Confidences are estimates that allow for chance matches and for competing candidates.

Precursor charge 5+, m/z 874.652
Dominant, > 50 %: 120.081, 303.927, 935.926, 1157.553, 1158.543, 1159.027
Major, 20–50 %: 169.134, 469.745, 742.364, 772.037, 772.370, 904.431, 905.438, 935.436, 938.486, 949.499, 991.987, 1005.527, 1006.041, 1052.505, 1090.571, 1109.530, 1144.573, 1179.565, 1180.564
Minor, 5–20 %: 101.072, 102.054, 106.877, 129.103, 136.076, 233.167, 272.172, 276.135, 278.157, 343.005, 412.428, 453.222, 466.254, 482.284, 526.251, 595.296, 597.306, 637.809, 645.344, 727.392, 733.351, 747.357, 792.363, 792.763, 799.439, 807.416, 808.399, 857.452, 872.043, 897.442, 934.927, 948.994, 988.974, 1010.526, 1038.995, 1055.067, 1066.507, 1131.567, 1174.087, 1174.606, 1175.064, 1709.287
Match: FLQDKDFLVGPHISLADLVAITELMHPVGGGC[Carbamidomethyl]PVFEGHPR
P(correct): 0.90
Molecular formula: C199H306N52O55S2 | Calculated monoisotopic mass: 4368.2188 Da | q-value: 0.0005 | Neutral mass: 4368.224 Da
Annotated peaks: 101.072 = imm(Q) | 102.054 = imm(E) | 120.081 = imm(F) | 233.167 = a2 | 272.172 = y2 | 466.254 = y4 | 469.745 = y8²⁺ | 595.296 = y5 | 727.392 = b20³⁺ | 733.351 = y14²⁺ | 742.364 = y6 | 747.357 = b6 | 938.486 = y8 | 948.994 = b17²⁺ | 949.499 = b17²⁺+i | 1005.527 = b18²⁺ | 1038.995 = y19²⁺ | 1055.067 = b19²⁺ | 1090.571 = b20²⁺ | 1144.573 = b32³⁺ | 1180.564 = y22²⁺

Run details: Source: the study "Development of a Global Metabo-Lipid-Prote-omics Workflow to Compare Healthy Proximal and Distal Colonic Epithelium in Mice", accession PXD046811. Sample species: Mus musculus. Recorded for this sample: genotype: wild type; health: healthy. Digest: trypsin. The mass spectrometer used was Q Exactive HF-X, with HCD as the fragmentation method.